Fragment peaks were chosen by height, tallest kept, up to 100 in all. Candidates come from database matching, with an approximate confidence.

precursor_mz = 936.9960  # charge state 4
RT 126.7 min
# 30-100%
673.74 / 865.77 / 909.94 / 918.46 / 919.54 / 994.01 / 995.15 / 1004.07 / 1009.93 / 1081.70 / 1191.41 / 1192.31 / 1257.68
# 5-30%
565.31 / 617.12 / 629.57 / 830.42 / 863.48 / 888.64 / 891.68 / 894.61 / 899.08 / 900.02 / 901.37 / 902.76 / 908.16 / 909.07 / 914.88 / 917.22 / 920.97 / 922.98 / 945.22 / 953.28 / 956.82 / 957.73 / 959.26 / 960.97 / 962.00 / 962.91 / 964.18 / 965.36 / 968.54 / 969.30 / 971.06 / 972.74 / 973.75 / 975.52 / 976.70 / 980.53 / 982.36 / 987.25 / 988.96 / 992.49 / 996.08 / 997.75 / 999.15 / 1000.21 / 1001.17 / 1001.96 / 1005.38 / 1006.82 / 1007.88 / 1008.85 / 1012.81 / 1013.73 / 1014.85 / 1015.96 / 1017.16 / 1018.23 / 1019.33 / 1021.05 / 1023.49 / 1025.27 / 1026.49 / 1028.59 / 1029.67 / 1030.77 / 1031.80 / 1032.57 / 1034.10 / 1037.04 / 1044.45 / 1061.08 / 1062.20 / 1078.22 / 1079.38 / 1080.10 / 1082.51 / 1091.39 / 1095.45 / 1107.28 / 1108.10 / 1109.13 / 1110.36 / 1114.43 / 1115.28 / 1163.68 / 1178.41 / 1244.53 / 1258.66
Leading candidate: IVVIPGKVEEVSLPEQ[Deamidated]VDIIISEPMGYMLFNER [speculative] or IVVIPGKVEEVSLPEQVDIIISEPMGYMLFNER with an M+1 precursor [speculative]
Either deamidation, or the instrument picked a heavier isotope.
Neutral mass: 3743.955 Da
Identified fragments (first sequence): 1191.41 [y20^2+]; 1257.68 [y10]; 909.94 [b17^2+]; 1258.66 [y10 isotope]; 1080.10 [b20^2+]; 1163.68 [b11]; 565.31 [y4]

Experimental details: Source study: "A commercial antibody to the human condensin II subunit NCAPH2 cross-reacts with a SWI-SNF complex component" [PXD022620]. The sample was taken from Homo sapiens. Protease used: trypsin. Fragmentation by CID. MS2 resolution: low (0.5 m/z tolerance).